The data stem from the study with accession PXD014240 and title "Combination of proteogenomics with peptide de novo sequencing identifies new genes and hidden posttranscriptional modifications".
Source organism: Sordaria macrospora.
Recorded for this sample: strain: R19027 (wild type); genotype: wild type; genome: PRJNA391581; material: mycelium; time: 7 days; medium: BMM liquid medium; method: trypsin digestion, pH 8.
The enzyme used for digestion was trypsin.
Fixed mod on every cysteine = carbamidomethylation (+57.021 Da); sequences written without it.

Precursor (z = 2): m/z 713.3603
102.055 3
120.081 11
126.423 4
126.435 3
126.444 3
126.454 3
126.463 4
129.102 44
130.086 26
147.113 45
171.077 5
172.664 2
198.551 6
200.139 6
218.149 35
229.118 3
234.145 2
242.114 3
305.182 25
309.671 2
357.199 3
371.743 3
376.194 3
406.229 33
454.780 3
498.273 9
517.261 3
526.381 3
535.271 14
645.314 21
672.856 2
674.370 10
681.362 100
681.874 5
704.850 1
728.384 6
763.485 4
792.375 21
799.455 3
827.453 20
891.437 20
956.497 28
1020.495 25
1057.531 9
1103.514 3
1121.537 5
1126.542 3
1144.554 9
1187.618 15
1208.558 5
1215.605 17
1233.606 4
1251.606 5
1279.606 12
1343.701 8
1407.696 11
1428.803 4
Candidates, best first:
* RNNLM[Oxidation]FVETSAK (very high)
Elemental formula: C60H100N18O20S
Mass error: -1.5 ppm
Backbone bonds with an ion: 8 of 11
Residues whose order the peaks leave open: R1-L4
Ions assigned: precursor-CH4SO++ = 681.36, y1 = 147.11, y1-H2O = 129.10, y2 = 218.15, y4 = 406.23, b8-CH4SO = 956.50, y1-NH3 = 130.09, b8 = 1020.50, y3 = 305.18, b5 = 645.31, b6 = 792.38, b7 = 891.44, b7-CH4SO = 827.45, b11-CH4SO = 1215.61, y5 = 535.27, b11 = 1279.61, immonium F = 120.08, b4 = 498.27, y2-H2O = 200.14, b6-CH4SO = 728.38, y11-H2O = 1251.61, b10 = 1208.56, b9 = 1121.54, b9-H2O = 1103.51, a3 = 357.20, y5-H2O = 517.26, immonium E = 102.06, internal VE = 229.12, precursor-NH3++ = 704.85